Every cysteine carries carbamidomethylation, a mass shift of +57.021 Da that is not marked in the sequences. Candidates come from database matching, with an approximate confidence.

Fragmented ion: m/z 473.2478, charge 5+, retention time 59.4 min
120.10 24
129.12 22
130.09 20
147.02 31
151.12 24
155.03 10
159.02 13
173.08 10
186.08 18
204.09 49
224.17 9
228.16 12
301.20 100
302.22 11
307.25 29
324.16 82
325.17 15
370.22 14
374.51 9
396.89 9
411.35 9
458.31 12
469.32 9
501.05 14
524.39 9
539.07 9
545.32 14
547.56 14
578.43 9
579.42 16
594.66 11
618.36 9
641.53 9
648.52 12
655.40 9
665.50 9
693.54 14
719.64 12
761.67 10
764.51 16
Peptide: WHPGTNVGMGKDHTLFALVPGK - good
PTMs: none
Formula: C108H164N30O28S
Theoretical neutral mass: 2361.2052 Da
Organism: Methylorubrum extorquens
Fragment annotation:
120.10 → imm F
129.12 → y1-H2O
147.02 → y1
151.12 → y3^2+
159.02 → imm W
186.08 → y2-H2O
204.09 → y2
301.20 → y3
324.16 → b2
396.89 → b7^2+
579.42 → b5

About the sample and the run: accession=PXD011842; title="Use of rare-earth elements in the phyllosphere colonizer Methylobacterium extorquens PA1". The analysed material came from Methylorubrum extorquens PA1. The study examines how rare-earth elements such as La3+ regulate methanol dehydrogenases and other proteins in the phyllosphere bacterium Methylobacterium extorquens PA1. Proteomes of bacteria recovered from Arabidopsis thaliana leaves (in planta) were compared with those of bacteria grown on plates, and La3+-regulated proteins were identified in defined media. Experimental condition: strain: PA1; material: bacterial cells. The peptides result from digestion with trypsin. Fragmentation: HCD; instrument: Orbitrap Fusion. Fragment tolerance: 0.5 m/z.